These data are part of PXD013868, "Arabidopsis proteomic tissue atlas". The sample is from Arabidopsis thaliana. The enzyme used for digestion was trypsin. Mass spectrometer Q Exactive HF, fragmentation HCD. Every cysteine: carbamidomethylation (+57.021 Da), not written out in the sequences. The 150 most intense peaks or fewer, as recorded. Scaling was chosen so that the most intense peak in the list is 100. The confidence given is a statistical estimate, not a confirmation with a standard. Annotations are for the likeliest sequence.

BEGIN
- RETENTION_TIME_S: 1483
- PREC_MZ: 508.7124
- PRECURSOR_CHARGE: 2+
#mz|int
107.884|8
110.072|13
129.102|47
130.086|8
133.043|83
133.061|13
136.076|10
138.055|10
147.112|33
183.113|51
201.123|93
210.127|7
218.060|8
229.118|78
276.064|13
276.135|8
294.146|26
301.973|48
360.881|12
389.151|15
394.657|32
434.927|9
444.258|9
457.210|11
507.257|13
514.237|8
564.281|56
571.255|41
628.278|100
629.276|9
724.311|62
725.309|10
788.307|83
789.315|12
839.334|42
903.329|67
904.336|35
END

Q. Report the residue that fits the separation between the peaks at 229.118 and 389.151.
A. They sit 160.033 apart, and that matches cysteine (C) with carbamidomethylation (residue mass 160.031).

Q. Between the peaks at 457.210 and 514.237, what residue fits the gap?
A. The peaks are 57.027 apart, matching glycine (G) with residue mass 57.021.

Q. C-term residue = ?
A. Lysine (K)

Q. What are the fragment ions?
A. 129.10 y1-18; 130.09 y1-17; 133.04 immonium C(cam); 136.08 immonium Y; 147.11 y1; 201.12 a2; 218.06 internal-CG; 229.12 b2; 276.06 internal-DC; 276.14 y2-18; 294.15 y2; 389.15 b3; 394.66 y7(2+); 457.21 y3; 507.26 y5-64; 514.24 y4; 564.28 y6-64; 571.26 y5; 628.28 y6; 629.28 y6 M+1; 724.31 y7-64; 725.31 y7-64 M+1; 788.31 y7; 789.32 y7 M+1; 839.33 y8-64; 903.33 y8; 904.34 y8 M+1

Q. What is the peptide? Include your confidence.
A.
1) LDCGGGYM[Oxidation]K, confident